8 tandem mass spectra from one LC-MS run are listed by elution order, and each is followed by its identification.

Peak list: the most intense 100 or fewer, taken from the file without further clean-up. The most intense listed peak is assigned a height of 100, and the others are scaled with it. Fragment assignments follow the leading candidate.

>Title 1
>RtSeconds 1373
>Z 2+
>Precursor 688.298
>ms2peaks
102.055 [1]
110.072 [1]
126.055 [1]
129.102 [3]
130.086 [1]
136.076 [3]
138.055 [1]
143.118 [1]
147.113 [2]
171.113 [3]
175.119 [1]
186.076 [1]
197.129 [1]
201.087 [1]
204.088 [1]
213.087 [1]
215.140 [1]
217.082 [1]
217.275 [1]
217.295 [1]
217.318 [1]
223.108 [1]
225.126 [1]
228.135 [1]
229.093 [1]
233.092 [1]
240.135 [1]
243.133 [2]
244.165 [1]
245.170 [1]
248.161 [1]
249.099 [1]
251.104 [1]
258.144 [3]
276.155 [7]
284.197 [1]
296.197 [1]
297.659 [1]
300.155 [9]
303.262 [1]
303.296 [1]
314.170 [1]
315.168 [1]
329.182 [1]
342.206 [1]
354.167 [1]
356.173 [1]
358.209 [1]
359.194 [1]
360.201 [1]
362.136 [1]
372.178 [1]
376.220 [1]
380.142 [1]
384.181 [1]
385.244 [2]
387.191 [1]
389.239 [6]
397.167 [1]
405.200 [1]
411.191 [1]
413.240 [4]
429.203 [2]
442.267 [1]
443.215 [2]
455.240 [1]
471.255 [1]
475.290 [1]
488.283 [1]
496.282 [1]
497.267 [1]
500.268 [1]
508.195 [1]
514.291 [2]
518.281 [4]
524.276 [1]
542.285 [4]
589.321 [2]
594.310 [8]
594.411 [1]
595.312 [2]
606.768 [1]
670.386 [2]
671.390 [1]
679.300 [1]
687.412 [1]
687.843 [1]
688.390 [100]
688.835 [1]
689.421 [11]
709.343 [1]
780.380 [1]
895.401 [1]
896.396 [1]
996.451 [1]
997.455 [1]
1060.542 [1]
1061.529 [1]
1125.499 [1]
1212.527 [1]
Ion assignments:
y5 594.310
Y immonium 136.076
y5 iso1 595.312
y9 996.451
b2-18 233.092
a2 223.108
y8 895.401
y1 175.119
y4 497.267
b2 251.104
y10 1125.499
E immonium 102.055
b3 380.142
y6 709.343
b3-18 362.136
y7 780.380
y11 1212.527
y9 iso1 997.455
y11^2 606.768
H immonium 110.072
p-18^2 679.300
Proposed peptides: {"YSETDADPHNAR": "firm, 99%"}
Bond coverage: 9 of 11
Taxon: Homo sapiens
Observed mass: 1374.581 Da
Residues the ladder does not order: H9-A11

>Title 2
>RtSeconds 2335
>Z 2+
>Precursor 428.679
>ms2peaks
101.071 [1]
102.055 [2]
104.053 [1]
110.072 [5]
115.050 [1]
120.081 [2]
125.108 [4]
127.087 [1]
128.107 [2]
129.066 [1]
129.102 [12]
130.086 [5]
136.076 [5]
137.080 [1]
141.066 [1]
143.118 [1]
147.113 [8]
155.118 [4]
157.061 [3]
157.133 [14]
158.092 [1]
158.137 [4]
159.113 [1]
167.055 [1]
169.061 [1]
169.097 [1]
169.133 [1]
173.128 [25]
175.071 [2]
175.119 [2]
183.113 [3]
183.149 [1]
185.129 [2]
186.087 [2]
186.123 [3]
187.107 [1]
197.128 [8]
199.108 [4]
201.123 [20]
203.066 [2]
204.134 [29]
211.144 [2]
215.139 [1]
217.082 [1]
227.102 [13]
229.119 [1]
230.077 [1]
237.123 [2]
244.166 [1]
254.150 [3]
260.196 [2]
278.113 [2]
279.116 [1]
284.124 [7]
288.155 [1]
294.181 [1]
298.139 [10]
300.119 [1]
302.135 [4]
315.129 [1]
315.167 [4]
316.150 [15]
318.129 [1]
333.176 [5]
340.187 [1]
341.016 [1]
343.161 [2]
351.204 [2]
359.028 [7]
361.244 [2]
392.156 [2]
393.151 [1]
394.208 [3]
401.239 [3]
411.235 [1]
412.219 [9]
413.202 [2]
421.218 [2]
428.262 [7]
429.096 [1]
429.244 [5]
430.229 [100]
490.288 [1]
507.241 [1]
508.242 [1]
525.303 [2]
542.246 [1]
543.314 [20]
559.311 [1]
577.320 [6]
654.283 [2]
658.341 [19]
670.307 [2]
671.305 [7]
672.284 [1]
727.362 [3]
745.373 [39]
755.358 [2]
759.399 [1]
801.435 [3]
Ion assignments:
y1-18 129.102
y1 147.113
y1-17 130.086
b2 203.066
a2 175.071
F immonium 120.081
y5 654.283
y2 294.181
M immonium 104.053
Proposed peptides: {"SDNDMFK": "good, 85%", "another sequence or form": "speculative, 15%"}
Bond coverage: 3 of 6
Taxon: Homo sapiens
Observed mass: 855.343 Da
Residues the ladder does not order: S1-D2, N3-M5

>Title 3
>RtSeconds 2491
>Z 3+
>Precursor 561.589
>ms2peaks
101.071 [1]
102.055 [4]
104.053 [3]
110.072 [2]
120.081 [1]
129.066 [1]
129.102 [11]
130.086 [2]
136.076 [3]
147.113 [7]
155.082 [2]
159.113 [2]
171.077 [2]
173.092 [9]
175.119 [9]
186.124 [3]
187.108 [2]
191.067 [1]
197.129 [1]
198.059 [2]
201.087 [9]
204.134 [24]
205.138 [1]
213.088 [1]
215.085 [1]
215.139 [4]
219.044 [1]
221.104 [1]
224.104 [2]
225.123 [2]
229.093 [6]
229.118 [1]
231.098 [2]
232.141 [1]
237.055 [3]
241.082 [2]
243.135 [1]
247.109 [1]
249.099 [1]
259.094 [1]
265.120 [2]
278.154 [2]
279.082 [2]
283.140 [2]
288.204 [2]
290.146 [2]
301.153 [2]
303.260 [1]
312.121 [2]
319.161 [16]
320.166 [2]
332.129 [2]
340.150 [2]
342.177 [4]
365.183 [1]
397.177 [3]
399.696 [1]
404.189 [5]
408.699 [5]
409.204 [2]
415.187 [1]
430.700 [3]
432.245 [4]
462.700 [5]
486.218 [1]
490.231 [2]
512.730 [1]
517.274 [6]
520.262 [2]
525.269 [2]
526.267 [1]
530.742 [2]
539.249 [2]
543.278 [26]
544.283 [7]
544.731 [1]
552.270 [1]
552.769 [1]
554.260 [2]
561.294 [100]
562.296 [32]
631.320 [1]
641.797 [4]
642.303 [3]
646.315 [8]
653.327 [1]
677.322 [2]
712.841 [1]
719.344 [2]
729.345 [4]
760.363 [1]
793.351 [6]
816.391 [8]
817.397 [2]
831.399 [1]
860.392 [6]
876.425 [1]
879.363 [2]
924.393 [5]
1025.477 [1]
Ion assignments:
y1 175.119
a1 102.055
y11^2 641.797
y11^2 iso1 642.303
Y immonium 136.076
y4 554.260
y12^2 677.322
b3-18 312.121
a2 231.098
y2 290.146
b2-18 241.082
y13^2 712.841
b2 259.094
y5 653.327
y8 1025.477
Proposed peptides: {"EEAAGAEDEKVYTDR": "good, 90%"}
Bond coverage: 8 of 14
Taxon: Homo sapiens
Observed mass: 1681.745 Da
Residues the ladder does not order: G5-E7, D8-K10, Y12-T13

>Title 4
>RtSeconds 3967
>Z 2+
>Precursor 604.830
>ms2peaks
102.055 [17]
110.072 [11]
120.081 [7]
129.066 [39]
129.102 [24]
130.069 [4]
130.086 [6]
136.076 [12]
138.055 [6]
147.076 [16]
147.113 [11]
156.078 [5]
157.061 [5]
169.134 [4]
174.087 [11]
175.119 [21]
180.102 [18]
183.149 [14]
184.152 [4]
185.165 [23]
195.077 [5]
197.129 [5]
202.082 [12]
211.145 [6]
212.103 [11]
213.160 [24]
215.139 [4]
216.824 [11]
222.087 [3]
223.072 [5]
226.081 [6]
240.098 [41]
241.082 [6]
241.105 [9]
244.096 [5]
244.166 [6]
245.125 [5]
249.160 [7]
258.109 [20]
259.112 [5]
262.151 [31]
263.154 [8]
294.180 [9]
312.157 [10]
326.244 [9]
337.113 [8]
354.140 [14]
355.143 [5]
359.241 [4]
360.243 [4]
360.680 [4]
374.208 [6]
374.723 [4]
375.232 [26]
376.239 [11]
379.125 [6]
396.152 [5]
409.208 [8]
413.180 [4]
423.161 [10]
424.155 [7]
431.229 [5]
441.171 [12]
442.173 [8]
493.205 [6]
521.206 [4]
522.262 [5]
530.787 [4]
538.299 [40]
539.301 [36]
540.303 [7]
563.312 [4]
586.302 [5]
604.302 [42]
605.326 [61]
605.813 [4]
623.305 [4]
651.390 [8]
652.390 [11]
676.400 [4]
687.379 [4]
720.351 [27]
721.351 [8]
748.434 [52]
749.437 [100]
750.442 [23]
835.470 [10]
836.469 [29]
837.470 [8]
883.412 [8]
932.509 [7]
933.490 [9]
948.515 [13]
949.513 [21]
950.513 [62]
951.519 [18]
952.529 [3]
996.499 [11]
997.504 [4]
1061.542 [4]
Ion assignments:
y7 720.351
b2 213.160
y1-18 129.102
a2 185.165
Y immonium 136.076
y9 996.499
y1 147.113
y6^2 312.157
b3 326.244
y8 883.412
y7 iso1 721.351
y1-17 130.086
y9 iso1 997.504
y6 623.305
y7^2 360.680
Proposed peptides: {"VILYPTSNSSK": "good, 90%"}
Bond coverage: 5 of 10
Taxon: Homo sapiens
Observed mass: 1207.645 Da
Residues the ladder does not order: V1-I2, T6-S10
Further peaks fit a co-eluting peptide: EQNSPIYISR (2+), giving y1 175.119, b2 258.109, y2 262.151, y3 375.232, y4 538.299, y6 748.434, y7 835.470, y8 949.513

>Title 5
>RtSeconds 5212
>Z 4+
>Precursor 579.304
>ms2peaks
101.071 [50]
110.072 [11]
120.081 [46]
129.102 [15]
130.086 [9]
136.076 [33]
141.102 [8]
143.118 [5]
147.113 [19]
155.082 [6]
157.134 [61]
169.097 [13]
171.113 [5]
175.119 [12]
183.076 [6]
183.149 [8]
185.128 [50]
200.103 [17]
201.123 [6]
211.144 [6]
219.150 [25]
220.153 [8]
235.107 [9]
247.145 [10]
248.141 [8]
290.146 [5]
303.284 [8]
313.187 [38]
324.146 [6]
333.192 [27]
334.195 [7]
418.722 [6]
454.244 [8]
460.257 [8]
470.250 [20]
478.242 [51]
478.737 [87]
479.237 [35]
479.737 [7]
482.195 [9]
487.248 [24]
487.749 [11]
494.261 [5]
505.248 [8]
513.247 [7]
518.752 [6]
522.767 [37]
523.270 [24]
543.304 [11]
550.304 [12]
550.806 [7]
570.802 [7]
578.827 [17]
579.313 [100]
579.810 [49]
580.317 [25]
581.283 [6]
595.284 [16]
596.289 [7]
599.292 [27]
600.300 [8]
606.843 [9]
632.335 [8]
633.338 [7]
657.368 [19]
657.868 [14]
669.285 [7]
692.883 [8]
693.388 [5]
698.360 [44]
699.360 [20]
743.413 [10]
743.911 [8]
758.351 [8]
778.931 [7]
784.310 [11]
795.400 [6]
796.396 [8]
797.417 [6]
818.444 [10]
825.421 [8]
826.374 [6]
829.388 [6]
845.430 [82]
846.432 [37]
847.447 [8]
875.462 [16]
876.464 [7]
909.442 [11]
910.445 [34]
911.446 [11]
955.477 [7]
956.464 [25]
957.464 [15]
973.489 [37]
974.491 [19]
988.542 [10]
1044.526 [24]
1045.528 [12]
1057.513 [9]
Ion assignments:
Q immonium 101.071
Y immonium 136.076
b11-18^2 599.292
y13^2 657.368
b5 595.284
y13^2 iso1 657.868
y11^2 550.304
y1 175.119
H immonium 110.072
y15^2 743.413
b4 482.195
y12^2 606.843
b6 758.351
y14^2 692.883
y15^2 iso1 743.911
y11^2 iso1 550.806
y16^2 778.931
b5 iso1 596.289
y9-18 797.417
b7 829.388
y14^2 iso1 693.388
Proposed peptides: {"HSQELYATATLQRPGSLAAGSR": "good, 90%"}
Bond coverage: 9 of 21
Taxon: Homo sapiens
Observed mass: 2313.187 Da
Residues the ladder does not order: H1-E4, Q12-S21
Further peaks fit a co-eluting peptide: LAQFVEHWK (2+), giving y1 147.113, b2 185.128, b3 313.187, y2 333.192, b4 460.257, y3 470.250, y5 698.360, b7 825.421, y6 845.430, y7 973.489, y8 1044.526

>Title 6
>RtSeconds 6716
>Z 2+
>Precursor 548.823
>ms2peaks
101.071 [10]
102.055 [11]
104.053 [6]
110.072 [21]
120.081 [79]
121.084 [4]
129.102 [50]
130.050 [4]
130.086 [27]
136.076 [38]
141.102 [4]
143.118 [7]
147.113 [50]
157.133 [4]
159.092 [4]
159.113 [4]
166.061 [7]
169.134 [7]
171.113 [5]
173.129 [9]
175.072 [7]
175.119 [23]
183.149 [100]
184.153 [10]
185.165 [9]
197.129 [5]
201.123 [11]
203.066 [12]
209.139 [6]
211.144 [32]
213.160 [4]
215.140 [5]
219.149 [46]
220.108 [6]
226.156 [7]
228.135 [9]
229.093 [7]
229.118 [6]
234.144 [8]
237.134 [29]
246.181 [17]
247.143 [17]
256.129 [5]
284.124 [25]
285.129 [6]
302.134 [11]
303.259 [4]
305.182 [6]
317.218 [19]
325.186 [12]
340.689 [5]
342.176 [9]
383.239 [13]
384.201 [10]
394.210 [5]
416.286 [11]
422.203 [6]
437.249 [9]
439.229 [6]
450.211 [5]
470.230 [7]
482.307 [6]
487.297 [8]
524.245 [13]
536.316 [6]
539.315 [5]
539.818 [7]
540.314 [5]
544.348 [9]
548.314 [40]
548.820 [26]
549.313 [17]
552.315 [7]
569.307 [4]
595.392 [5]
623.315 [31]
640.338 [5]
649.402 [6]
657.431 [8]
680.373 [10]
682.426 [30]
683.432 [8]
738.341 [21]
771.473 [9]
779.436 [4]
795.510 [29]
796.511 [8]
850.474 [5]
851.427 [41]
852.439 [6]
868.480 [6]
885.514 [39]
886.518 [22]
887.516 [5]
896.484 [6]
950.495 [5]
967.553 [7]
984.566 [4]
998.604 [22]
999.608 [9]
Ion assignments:
y1 147.113
y1-18 129.102
y6 682.426
y7 795.510
y1-17 130.086
p^2 548.820
b3-18 284.124
H immonium 110.072
y2 246.181
y3 383.239
b2 203.066
b3 302.134
internal SLVH 437.249
y6 iso1 683.432
y7 iso1 796.511
p-18^2 539.818
a2 175.072
y4 482.307
b3-18 iso1 285.129
y5 595.392
p-18^2 iso1 540.314
Proposed peptides: {"DSVLSLVHVK": "firm, 99%"}
Bond coverage: 8 of 9
Taxon: Homo sapiens
Observed mass: 1095.631 Da
Residues the ladder does not order: D1-S2
Further peaks fit a co-eluting peptide: FVIDVGYER (2+), giving y1 175.119, b2 247.143, y4 524.245, y5 623.315, y6 738.341, y7 851.427, y8 950.495

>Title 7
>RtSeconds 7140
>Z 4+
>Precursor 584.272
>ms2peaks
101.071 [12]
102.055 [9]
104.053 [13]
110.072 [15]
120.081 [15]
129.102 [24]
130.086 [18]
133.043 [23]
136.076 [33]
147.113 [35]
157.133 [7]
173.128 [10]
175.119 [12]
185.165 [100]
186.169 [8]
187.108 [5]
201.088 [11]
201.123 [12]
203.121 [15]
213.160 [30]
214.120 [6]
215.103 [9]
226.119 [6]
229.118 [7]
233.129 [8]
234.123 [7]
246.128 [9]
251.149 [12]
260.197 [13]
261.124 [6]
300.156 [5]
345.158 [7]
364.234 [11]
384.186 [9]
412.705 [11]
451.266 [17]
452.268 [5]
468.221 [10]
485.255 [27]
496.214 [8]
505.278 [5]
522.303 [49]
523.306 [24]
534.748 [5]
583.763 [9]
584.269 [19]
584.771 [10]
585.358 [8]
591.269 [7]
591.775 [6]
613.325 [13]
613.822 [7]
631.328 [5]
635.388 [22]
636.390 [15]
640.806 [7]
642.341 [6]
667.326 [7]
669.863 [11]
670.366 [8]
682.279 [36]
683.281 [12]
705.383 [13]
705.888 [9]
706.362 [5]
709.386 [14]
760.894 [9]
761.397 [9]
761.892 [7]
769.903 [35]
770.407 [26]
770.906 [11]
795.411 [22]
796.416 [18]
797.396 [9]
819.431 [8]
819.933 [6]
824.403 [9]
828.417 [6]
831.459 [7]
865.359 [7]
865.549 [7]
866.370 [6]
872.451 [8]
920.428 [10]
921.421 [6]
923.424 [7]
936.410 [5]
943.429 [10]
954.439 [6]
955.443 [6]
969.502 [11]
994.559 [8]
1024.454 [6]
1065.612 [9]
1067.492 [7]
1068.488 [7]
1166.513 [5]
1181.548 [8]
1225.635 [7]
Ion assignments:
b7 682.279
y1 147.113
Y immonium 136.076
y1-18 129.102
p^4 584.269
y1-17 130.086
F immonium 120.081
H immonium 110.072
M immonium 104.053
b7 iso1 683.281
Q immonium 101.071
y7 920.428
a5 468.221
E immonium 102.055
b5 496.214
y9 1181.548
y10^2 640.806
y9^2 591.269
internal MVN 345.158
y8 iso1 1068.488
b9 923.424
y8 1067.492
y5 642.341
y9^2 iso1 591.775
internal ADI 300.156
y4 505.278
Proposed peptides: {"ASEHAADIQMVNFDYHQMVK": "firm, 99%"}
Bond coverage: 10 of 19
Taxon: Homo sapiens
Observed mass: 2333.059 Da
Residues the ladder does not order: A1-A5, A6-D7, I8-Q9, D14-Y15, Q17-V19

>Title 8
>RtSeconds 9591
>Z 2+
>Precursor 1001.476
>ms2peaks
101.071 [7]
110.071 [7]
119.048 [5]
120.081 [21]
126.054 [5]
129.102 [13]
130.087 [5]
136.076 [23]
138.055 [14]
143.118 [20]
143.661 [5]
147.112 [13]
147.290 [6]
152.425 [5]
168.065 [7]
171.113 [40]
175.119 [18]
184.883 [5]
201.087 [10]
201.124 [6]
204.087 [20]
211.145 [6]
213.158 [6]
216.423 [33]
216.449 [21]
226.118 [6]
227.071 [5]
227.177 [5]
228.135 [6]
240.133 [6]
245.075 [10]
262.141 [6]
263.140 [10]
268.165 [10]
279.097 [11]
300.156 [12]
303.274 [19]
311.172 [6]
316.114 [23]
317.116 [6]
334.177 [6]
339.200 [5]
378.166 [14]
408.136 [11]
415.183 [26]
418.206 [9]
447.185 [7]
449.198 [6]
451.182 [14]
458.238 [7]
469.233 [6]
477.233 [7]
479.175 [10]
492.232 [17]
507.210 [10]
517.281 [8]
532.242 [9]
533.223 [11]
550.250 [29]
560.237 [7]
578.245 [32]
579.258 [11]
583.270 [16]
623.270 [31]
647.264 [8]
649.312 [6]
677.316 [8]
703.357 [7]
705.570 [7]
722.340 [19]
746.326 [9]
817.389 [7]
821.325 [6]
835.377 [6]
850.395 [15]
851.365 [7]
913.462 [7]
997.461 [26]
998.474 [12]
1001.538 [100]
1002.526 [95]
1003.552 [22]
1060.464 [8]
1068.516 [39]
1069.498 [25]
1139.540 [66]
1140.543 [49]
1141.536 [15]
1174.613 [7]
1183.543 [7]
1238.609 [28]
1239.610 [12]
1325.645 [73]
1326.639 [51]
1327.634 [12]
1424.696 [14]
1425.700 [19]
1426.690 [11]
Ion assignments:
y12 1325.645
y10 1139.540
y12 iso1 1326.639
y10 iso1 1140.543
b2 171.113
y9 1068.516
b5 578.245
y5 623.270
a5 550.250
y11 1238.609
b4 415.183
y8 997.461
internal AED 316.114
Y immonium 136.076
F immonium 120.081
a2 143.118
y6 722.340
y13 iso1 1425.700
y4 492.232
y7 850.395
internal DYV 378.166
y13 1424.696
y1-18 129.102
y1 147.112
b3 300.156
y11 iso1 1239.610
y12 iso2 1327.634
internal DY 279.097
internal EDYV 507.210
internal YV 263.140
internal AEDY 479.175
internal ED 245.075
internal AE 201.087
b7-18 746.326
internal AAFQ 418.206
b6 677.316
b5-18 560.237
Q immonium 101.071
y2 262.141
internal AED iso1 317.116
internal QV 228.135
y1-17 130.087
Proposed peptides: {"VAEDYVSVAAFQVMTEDK": "firm, 99%"}
Bond coverage: 15 of 17
Taxon: Homo sapiens
Observed mass: 2000.937 Da
Residues the ladder does not order: V1-A2, T15-E16

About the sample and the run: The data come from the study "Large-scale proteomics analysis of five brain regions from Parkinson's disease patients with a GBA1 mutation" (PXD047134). Sample source (organism): Homo sapiens. Experimental condition: material: brain tissue; clinical group: idiopathic Parkinson's disease. The digesting enzyme was trypsin. Mass spectrometer: Q Exactive HF. Fragmentation method: HCD.